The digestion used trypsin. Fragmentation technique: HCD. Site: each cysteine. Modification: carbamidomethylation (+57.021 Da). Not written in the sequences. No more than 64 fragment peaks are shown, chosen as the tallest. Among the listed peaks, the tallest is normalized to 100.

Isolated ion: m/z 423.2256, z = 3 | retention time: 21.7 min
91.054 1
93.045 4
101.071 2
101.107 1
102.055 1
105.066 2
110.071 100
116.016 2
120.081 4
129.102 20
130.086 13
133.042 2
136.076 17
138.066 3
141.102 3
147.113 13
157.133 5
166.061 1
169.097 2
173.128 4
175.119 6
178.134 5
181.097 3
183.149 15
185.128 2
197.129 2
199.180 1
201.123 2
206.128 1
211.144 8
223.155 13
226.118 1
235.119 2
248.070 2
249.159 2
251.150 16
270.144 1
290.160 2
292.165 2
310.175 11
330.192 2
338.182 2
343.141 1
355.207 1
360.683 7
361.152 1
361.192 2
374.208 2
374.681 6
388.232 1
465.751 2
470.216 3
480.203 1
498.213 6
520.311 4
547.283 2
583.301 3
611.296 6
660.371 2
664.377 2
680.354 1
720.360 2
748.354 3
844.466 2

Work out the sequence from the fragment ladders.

Converting the precursor at m/z 423.2256 (3+) to neutral mass gives 1266.655 Da.

For the y series, read from the C-terminus and start from water plus a proton (19.018):
y1 147.113: +128.095 = K
y2 310.175: +163.062 = Y
y4 520.311: +210.136 = a gap, perhaps L/I + P
From the final y ion to the full peptide (MH+): 747.35 = a gap, not read here

The b ladder begins at 1.007 (a proton) and is read from the N-terminus:
b2 251.150: +250.143 = a gap, perhaps H + L/I
b3 338.182: +87.032 = S
b4 498.213: +160.031 = C(+57.02)
b5 611.296: +113.083 = L/I
b6 748.354: +137.058 = H

Reading, N- to C-terminus: <gap 250.143>SCLH<gap 210.136>YK (unresolved stretches are given as masses). I and L are not distinguished.

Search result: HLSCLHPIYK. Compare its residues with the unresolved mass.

250.143 Da is HL, whose residues add up to 250.143.
210.136 Da is PI, whose residues add up to 210.137.
Calculated mass 1266.654 Da; observed 1266.655 Da.

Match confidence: confident
Annotated peaks: 101.107 -> immonium K, 110.071 -> immonium H, 129.102 -> y1-18, 130.086 -> y1-17, 133.042 -> immonium C(cam), 136.076 -> immonium Y, 147.113 -> y1, 173.128 -> internal LS-28, 183.149 -> internal PI-28, 201.123 -> internal LS, 211.144 -> internal PI, 223.155 -> a2, 235.119 -> internal HP, 248.070 -> internal SC, 251.150 -> b2, 292.165 -> y2-18, 310.175 -> y2, 338.182 -> b3, 343.141 -> internal LSC-18, 361.152 -> internal LSC, 374.208 -> internal PIY, 374.681 -> b6^2, 470.216 -> a4, 480.203 -> b4-18, 498.213 -> b4, 520.311 -> y4, 583.301 -> a5, 611.296 -> b5, 720.360 -> a6, 748.354 -> b6